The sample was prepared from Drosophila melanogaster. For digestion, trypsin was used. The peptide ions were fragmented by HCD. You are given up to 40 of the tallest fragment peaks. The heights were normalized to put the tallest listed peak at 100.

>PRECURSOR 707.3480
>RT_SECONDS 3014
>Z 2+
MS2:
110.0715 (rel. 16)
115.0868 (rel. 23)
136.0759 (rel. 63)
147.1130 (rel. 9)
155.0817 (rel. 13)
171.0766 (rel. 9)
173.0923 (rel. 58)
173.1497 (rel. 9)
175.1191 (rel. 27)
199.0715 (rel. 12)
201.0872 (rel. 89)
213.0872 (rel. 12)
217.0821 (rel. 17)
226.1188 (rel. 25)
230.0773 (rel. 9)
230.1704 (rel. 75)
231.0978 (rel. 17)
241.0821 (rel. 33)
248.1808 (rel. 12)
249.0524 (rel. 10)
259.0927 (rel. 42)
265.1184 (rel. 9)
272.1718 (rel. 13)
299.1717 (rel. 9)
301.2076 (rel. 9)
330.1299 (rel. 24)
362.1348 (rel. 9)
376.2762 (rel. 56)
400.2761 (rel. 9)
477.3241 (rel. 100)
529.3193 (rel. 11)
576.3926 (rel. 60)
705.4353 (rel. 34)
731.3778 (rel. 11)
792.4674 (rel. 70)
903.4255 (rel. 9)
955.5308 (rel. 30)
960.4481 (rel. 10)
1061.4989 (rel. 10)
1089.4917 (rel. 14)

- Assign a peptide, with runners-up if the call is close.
  AEEEYSEVTK(+229.16), near certain

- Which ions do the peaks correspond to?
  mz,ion
376.2762,y1
477.3241,y2
576.3926,y3
705.4353,y4
792.4674,y5
955.5308,y6
201.0872,b2
330.1299,b3
173.0923,a2
199.0715,SE-H2O internal
217.0821,SE internal
231.0978,EE-CO internal
241.0821,EE-H2O internal
259.0927,EE internal
136.0759,Imm-Y
230.1704,whole tag

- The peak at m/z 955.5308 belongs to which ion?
  Ion: y6. m/z: 955.5308. Corresponds to the last 6 residues (YSEVTK), charge 1+.

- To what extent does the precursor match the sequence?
  Theory gives m/z 707.3510; the error is then -4.2 ppm.

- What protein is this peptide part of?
  Enhanced level of genomic instability 1 (elg1, Q86BP6), residues 506 to 515.

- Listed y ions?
  y1, y2, y3, y4, y5 and y6.